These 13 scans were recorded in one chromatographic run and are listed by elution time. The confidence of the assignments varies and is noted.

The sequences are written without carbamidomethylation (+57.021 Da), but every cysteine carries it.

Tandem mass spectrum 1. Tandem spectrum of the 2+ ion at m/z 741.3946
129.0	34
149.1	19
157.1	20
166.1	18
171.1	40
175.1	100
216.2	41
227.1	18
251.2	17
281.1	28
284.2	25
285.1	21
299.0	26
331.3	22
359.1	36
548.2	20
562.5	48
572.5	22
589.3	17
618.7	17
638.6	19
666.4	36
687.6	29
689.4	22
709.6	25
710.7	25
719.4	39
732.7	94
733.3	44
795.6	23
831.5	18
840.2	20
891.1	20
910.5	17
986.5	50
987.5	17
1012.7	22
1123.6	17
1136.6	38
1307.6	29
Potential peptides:
#1 SQISRDEVAHLAR (very strong, 99%)
Explained intensity: 55% | Taxon: Mycolicibacterium smegmatis | Precursor neutral mass: 1480.775 Da | Residues whose order the peaks leave open: S1-Q2, I3-R5, V8-A9, L11-A12
Explained peaks:
* 157.1 = y(1)-H2O
* 175.1 = y(1)
* 216.2 = b(2)
* 359.1 = y(3)
* 562.5 = b(10)++
* 572.5 = b(5)
* 666.4 = y(6)
* 687.6 = b(6)
* 732.7 = p-H2O++
* 733.3 = p-NH3++
* 795.6 = y(7)
* 910.5 = y(8)
* 986.5 = b(9)
* 987.5 = b(9) M+1
* 1123.6 = b(10)
* 1136.6 = y(10)-NH3
* 1307.6 = b(12)

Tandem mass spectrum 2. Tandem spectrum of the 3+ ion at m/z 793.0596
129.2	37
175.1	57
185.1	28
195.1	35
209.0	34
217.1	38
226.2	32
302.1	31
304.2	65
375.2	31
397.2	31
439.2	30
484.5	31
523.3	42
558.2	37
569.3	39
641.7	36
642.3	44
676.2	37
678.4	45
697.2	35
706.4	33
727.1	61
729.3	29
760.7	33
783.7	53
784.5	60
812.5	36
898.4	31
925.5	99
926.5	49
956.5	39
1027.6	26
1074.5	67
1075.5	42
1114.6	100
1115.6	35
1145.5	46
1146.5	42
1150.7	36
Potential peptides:
#1 LSSSHGENLPQISAYSHGHTVR (very strong, 99%)
Explained intensity: 49% | Precursor neutral mass: 2376.157 Da | Residues whose order the peaks leave open: L1-N8, H17-V21
Explained peaks:
* 175.1 = y(1)
* 375.2 = b(4) or y(3)
* 397.2 = y(7)++
* 569.3 = y(5) or b(6)
* 676.2 = b(13)++
* 678.4 = y(12)++
* 706.4 = y(6)
* 727.1 = y(13)++
* 729.3 = b(21)-H2O+++ or b(21)-NH3+++
* 783.7 = y(14)++
* 812.5 = b(8)
* 925.5 = b(9)
* 926.5 = b(9) M+1
* 956.5 = y(8)
* 1027.6 = y(9)
* 1114.6 = y(10)
* 1115.6 = y(10) M+1
* 1150.7 = b(11)

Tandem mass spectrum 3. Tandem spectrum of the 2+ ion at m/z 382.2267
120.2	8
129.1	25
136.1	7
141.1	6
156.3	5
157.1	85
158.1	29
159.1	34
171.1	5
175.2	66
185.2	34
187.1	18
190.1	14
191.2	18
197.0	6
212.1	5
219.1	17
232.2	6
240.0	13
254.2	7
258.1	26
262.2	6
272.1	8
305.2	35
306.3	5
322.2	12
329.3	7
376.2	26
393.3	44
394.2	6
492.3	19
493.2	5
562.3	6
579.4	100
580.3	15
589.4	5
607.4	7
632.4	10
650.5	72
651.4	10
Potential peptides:
#1 LASVAFR (very strong, 99%)
Explained intensity: 69% | Taxon: Mycolicibacterium smegmatis | Precursor neutral mass: 762.439 Da | Residues whose order the peaks leave open: none
Explained peaks:
* 120.2 = imm F
* 157.1 = a(2) or y(1)-H2O
* 175.2 = y(1)
* 185.2 = b(2)
* 254.2 = b(3)-H2O
* 272.1 = b(3)
* 305.2 = y(2)-NH3
* 322.2 = y(2)
* 376.2 = y(3)-NH3
* 393.3 = y(3)
* 394.2 = y(3) M+1
* 492.3 = y(4)
* 493.2 = y(4) M+1
* 562.3 = y(5)-NH3
* 579.4 = y(5)
* 580.3 = y(5) M+1
* 589.4 = b(6)
* 632.4 = y(6)-H2O
* 650.5 = y(6)
* 651.4 = y(6) M+1

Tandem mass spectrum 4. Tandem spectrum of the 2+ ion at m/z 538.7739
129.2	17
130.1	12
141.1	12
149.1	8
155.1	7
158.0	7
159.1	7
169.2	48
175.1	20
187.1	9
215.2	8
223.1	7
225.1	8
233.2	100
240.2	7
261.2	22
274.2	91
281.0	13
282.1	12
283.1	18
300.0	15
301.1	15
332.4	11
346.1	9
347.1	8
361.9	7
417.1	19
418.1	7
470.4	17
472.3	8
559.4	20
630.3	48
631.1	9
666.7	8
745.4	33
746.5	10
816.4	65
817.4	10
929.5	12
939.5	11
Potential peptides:
#1 M(ox)IADAGIDVR (very strong, 99%)
Explained intensity: 58% | Taxon: Mycolicibacterium smegmatis | Precursor neutral mass: 1075.533 Da | Residues whose order the peaks leave open: G6-D8
Explained peaks:
* 158.0 = y(1)-NH3
* 175.1 = y(1)
* 233.2 = a(2)
* 261.2 = b(2)
* 274.2 = y(2)
* 332.4 = b(3)
* 559.4 = y(5)
* 630.3 = y(6)
* 745.4 = y(7)
* 746.5 = y(7) M+1
* 816.4 = y(8)
* 817.4 = y(8) M+1
* 929.5 = y(9)

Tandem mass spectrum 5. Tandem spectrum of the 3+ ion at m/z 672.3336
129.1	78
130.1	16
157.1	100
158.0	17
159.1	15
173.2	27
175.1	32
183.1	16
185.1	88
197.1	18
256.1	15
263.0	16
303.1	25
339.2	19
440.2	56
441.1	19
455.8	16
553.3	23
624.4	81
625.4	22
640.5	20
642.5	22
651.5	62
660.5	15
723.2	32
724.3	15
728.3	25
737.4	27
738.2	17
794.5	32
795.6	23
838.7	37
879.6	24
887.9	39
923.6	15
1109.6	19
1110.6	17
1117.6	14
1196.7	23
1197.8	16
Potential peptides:
#1 ALATVDM(ox)TSGEEAVAIHQR (very strong, 99%)
Explained intensity: 53% | Taxon: Mycolicibacterium smegmatis | Precursor neutral mass: 2013.979 Da | Residues whose order the peaks leave open: A1-L2, T4-T8, G10-E11, A13-V14
Explained peaks:
* 157.1 = a(2) or y(1)-H2O
* 175.1 = y(1)
* 185.1 = b(2)
* 256.1 = b(3)
* 303.1 = y(2)
* 339.2 = b(4)-H2O
* 440.2 = y(3)
* 441.1 = y(3) M+1
* 553.3 = y(4)
* 624.4 = y(5)
* 625.4 = y(5) M+1
* 640.5 = y(12)-H2O++
* 723.2 = y(13)++ or y(6)
* 794.5 = y(7)
* 923.6 = y(8)
* 1109.6 = y(10)
* 1196.7 = y(11)
* 1197.8 = y(11) M+1

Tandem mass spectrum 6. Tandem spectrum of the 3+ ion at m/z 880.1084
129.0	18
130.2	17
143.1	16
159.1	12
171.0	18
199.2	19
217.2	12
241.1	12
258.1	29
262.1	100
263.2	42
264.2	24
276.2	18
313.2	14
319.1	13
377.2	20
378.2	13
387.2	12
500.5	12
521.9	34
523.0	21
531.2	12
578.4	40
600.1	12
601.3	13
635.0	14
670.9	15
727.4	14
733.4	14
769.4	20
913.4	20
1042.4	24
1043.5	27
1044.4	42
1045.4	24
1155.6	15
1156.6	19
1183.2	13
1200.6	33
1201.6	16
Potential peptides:
#1 TREPGGEWELLAVGVPGDREVDEK (strong, 90%)
Explained intensity: 55% | Taxon: Mycolicibacterium smegmatis | Precursor neutral mass: 2637.303 Da | Residues whose order the peaks leave open: T1-R2, P4-E7, A12-V13, G14-V15, P16-D22, E23-K24
Explained peaks:
* 159.1 = imm W
* 241.1 = b(2)-NH3
* 258.1 = b(2)
* 262.1 = b(5)-H2O++
* 276.2 = y(2)
* 387.2 = b(3)
* 521.9 = b(9)++
* 578.4 = b(10)++
* 635.0 = b(11)++
* 727.4 = b(7)
* 733.4 = y(14)-H2O++
* 913.4 = b(8)
* 1042.4 = b(9)
* 1044.4 = y(9)
* 1045.4 = y(9) M+1
* 1155.6 = b(10)
* 1200.6 = y(11)
* 1201.6 = y(11) M+1

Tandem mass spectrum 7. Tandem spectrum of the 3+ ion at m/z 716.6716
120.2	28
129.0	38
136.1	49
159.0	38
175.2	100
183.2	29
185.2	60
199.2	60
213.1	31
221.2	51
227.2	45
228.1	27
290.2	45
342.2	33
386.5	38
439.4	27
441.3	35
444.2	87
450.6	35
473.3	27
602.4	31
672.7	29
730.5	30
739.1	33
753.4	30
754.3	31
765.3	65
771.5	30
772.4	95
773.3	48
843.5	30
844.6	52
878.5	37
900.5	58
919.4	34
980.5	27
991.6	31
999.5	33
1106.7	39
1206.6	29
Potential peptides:
#1 HAAMDFVAGVMVFPGGGVDDR (strong, 90%)
Explained intensity: 27% | Taxon: Mycolicibacterium smegmatis | Precursor neutral mass: 2146.993 Da | Residues whose order the peaks leave open: H1-A8, M11-V12, F13-D19
Explained peaks:
* 120.2 = imm F
* 175.2 = y(1)
* 290.2 = y(2)
* 754.3 = b(7)-H2O
* 772.4 = y(8) or b(7)
* 843.5 = b(8)
* 900.5 = b(9)
* 919.4 = y(9)
* 999.5 = b(10)

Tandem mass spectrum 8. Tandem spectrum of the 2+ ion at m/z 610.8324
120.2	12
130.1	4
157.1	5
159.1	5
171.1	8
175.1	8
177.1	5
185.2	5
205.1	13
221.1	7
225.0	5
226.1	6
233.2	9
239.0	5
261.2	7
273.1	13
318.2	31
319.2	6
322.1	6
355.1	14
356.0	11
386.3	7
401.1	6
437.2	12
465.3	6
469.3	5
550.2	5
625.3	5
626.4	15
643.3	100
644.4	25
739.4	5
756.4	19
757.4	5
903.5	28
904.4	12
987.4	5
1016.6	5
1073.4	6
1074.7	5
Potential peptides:
#1 FGLFIPQGWR (very strong, 99%)
Explained intensity: 69% | Taxon: Mycolicibacterium smegmatis | Precursor neutral mass: 1219.650 Da | Residues whose order the peaks leave open: F1-G2, P6-W9
Explained peaks:
* 157.1 = y(1)-H2O
* 159.1 = imm W
* 175.1 = y(1)
* 177.1 = a(2)
* 205.1 = b(2)
* 318.2 = b(3)
* 322.1 = y(5)++
* 401.1 = y(3)-NH3
* 437.2 = a(4)
* 465.3 = b(4)
* 625.3 = y(5)-H2O
* 626.4 = y(5)-NH3
* 643.3 = y(5)
* 644.4 = y(5) M+1
* 739.4 = y(6)-NH3
* 756.4 = y(6)
* 757.4 = y(6) M+1
* 903.5 = y(7)
* 904.4 = y(7) M+1
* 1016.6 = y(8)

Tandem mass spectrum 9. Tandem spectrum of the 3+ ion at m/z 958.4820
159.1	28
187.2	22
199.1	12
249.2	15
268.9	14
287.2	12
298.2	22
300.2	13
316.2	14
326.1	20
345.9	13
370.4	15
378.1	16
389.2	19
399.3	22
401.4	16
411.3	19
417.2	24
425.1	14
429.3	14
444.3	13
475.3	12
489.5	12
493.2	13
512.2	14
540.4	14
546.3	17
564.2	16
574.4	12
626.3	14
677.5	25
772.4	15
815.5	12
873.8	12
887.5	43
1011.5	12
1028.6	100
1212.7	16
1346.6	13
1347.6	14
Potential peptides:
#1 TLTGGESVVVATWPEPSGFAPDTVATQR (weak, 60%)
Precursor neutral mass: 2872.424 Da
Explained peaks:
* 159.1 = imm W
* 187.2 = a(2) or b(4)++
* 298.2 = b(3)-H2O
* 316.2 = b(3)
* 444.3 = y(8)++
* 475.3 = y(4)
* 574.4 = y(5)
* 772.4 = y(7)-H2O
* 887.5 = y(8)
* 1346.6 = y(13)
* 1347.6 = y(13) M+1

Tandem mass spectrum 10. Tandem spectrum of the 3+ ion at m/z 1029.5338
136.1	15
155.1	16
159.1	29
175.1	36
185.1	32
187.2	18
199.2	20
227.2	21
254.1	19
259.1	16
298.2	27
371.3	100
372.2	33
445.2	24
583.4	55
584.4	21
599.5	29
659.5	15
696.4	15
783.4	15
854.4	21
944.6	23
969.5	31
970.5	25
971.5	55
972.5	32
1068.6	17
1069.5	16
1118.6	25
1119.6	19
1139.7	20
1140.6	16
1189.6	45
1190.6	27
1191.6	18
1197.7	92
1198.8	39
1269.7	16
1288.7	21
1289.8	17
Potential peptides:
#1 ILEMVGEHVEFDYDVIPGVTAIQALTAR (weak, 60%)
Precursor neutral mass: 3085.580 Da
Explained peaks:
* 136.1 = imm Y
* 175.1 = y(1)
* 199.2 = a(2)
* 227.2 = b(2)
* 599.5 = y(12)++
* 659.5 = y(6)
* 944.6 = y(9)
* 1197.7 = y(12)
* 1198.8 = y(12) M+1
* 1269.7 = b(23)-H2O++

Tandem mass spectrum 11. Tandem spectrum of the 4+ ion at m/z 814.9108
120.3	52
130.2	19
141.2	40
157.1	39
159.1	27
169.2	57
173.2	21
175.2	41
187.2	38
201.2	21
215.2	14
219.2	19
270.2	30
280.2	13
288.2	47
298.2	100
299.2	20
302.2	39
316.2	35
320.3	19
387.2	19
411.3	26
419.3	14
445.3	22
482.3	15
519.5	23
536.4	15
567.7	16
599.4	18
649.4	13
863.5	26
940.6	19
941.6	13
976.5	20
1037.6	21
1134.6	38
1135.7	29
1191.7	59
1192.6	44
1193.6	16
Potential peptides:
#1 EWFATLPAELADAVVEHWGPPPGHLFVDR (strong, 90%)
Explained intensity: 55% | Taxon: Mycolicibacterium smegmatis | Precursor neutral mass: 3255.614 Da | Residues whose order the peaks leave open: E1-W2, F3-W18, P22-H24, F26-D28
Explained peaks:
* 120.3 = imm F
* 157.1 = y(1)-H2O
* 159.1 = imm W
* 175.2 = y(1)
* 288.2 = a(2)
* 298.2 = b(2)-H2O
* 316.2 = b(2)
* 445.3 = b(3)-H2O
* 519.5 = y(9)++
* 536.4 = y(4)
* 649.4 = y(5)
* 940.6 = y(8)
* 941.6 = y(8) M+1
* 1037.6 = y(9)
* 1134.6 = y(10)
* 1135.7 = y(10) M+1
* 1191.7 = y(11)
* 1192.6 = y(11) M+1

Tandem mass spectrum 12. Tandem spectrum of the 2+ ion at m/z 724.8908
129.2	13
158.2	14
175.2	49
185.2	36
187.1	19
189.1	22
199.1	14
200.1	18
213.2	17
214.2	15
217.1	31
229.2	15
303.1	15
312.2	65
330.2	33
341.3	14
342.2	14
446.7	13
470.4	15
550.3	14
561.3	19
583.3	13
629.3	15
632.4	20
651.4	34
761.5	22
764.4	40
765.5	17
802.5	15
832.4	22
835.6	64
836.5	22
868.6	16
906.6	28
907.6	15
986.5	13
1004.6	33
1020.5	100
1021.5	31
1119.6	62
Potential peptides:
#1 DTIVNAALTFLDR (very strong, 99%)
Explained intensity: 63% | Taxon: Mycolicibacterium smegmatis | Precursor neutral mass: 1447.767 Da | Residues whose order the peaks leave open: D1-T2, F10-D12
Explained peaks:
* 158.2 = y(1)-NH3
* 175.2 = y(1)
* 189.1 = a(2)
* 199.1 = b(2)-H2O
* 217.1 = b(2)
* 312.2 = b(3)-H2O
* 330.2 = b(3)
* 550.3 = y(4)
* 651.4 = y(5)
* 764.4 = y(6)
* 765.5 = y(6) M+1
* 835.6 = y(7)
* 836.5 = y(7) M+1
* 906.6 = y(8)
* 907.6 = y(8) M+1
* 1020.5 = y(9)
* 1021.5 = y(9) M+1
* 1119.6 = y(10)

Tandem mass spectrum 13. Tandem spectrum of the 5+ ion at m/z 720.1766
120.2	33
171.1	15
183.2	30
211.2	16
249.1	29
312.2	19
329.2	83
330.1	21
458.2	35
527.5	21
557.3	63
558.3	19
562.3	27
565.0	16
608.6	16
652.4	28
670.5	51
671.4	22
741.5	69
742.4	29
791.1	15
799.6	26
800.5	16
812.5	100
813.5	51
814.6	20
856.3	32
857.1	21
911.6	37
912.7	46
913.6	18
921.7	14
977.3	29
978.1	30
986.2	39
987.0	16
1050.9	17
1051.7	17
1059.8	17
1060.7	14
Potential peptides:
#1 QHYAEHADKPFFGSLLEFITSGPLVAAIVEGPR (strong, 90%)
Explained intensity: 65% | Taxon: Mycolicibacterium smegmatis | Precursor neutral mass: 3595.847 Da | Residues whose order the peaks leave open: Q1-L16, I19-L24, G31-R33
Explained peaks:
* 120.2 = imm F
* 249.1 = b(2)-NH3
* 312.2 = y(3)-NH3
* 329.2 = y(3)
* 458.2 = y(4)
* 557.3 = y(5)
* 558.3 = y(5) M+1
* 652.4 = y(6)-H2O
* 670.5 = y(6)
* 671.4 = y(6) M+1
* 741.5 = y(7)
* 742.4 = y(7) M+1
* 812.5 = y(8)
* 813.5 = y(8) M+1
* 911.6 = y(9)
* 912.7 = b(16)-H2O++
* 921.7 = b(16)++
* 986.2 = b(17)++
* 1059.8 = b(18)++

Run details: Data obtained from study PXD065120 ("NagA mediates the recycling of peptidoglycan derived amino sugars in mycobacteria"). Species sampled: Mycolicibacterium smegmatis. Conditions of this sample: material: whole cells; medium: Middlebrook 7H9; time: mid-exponential phase (OD600 0.8); genotype: wild type. Peptides were produced with trypsin as the protease. Instrument for these spectra: Orbitrap Fusion. Expect fragment mass errors of up to 0.5 m/z.